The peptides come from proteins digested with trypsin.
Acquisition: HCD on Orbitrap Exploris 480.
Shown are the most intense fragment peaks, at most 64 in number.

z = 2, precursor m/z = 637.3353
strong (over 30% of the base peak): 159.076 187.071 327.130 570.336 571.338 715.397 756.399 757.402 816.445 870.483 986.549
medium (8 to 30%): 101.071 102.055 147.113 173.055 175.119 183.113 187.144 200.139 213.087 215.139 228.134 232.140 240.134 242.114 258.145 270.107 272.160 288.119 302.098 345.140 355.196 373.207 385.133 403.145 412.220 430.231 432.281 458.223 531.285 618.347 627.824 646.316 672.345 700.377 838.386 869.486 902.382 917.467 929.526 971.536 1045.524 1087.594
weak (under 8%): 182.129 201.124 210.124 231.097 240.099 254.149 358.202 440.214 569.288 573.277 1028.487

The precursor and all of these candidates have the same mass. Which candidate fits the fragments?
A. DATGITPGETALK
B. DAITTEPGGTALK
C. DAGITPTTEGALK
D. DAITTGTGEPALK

Candidate A. Matches (b and y ions) = 13 for A, 4 for B, 6 for C and 5 for D.

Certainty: 99%
Identified fragments: 102.055 = Imm-E, 147.113 = y_1, 159.076 = a_2, 187.071 = b_2, 254.149 = int(TGI-H2O), 270.107 = b_3-H2O, 272.160 = int(TGI), 288.119 = b_3, 327.130 = b_4-H2O, 345.140 = b_4, 358.202 = y_7²⁺, 373.207 = int(TGIT), 430.231 = a_5, 432.281 = y_4, 440.214 = b_5-H2O, 458.223 = b_5, 618.347 = y_6, 715.397 = y_7, 816.445 = y_8, 929.526 = y_9, 986.549 = y_10, 1087.594 = y_11